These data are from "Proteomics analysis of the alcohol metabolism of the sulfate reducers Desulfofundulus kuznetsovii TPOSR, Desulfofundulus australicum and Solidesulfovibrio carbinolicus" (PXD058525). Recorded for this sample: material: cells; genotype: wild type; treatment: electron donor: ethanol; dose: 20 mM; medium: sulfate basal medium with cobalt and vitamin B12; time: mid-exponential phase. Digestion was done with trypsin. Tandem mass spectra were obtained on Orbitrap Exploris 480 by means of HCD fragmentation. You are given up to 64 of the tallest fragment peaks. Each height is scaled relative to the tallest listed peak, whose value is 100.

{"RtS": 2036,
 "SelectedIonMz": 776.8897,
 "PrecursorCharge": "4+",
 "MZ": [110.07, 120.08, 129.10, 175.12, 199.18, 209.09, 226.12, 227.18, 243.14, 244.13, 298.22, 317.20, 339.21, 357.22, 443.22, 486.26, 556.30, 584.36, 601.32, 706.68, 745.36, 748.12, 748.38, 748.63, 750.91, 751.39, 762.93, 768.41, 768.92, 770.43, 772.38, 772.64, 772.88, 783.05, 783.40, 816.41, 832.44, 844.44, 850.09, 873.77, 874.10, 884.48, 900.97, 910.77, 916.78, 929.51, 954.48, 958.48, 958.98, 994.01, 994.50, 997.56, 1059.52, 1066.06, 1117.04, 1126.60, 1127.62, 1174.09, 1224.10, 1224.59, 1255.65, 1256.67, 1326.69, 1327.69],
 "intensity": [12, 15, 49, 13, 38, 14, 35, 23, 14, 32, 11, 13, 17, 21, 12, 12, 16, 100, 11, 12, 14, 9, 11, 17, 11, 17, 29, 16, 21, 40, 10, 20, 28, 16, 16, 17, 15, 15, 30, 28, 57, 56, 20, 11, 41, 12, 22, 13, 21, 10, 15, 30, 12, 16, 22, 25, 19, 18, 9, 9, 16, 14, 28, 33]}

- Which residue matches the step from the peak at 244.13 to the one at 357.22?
  The step is 113.09; leucine or isoleucine (L/I) has residue mass 113.08 and matches it.

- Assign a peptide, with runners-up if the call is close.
  DKLEATTLDMADHYQEEQVAAMLAVRR 99%

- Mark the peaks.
  imm. H 110.07
y_1 175.12
b_2-H2O 226.12
b_2 244.13
b_3-H2O 339.21
b_3 357.22
b_4 486.26
y_18+++ 706.68
y_13++ 750.91
precursor-H2O++++ 772.38
precursor-NH3++++ 772.64
precursor-NH3++++ isotope 772.88
y_21+++ 816.41
y_14++ 832.44
y_22+++ 850.09
y_23+++ 873.77
y_15++ 900.97
y_24+++ 916.78
y_25+++ 954.48
y_16++ 958.48
y_16++ isotope 958.98
y_17++ 994.01
y_17++ isotope 994.50
y_18++ 1059.52
y_19++ 1117.04
y_21++ 1224.10
Probably co-isolated: LIAEELNWPAVAAR/2 at m/z 776.93, with b_2 227.18, b_3 298.22, y_3 317.20, b_5 556.30, y_6 584.36, y_7 770.43, y_8 884.48, y_9 997.56, y_11 1255.65, y_12 1326.69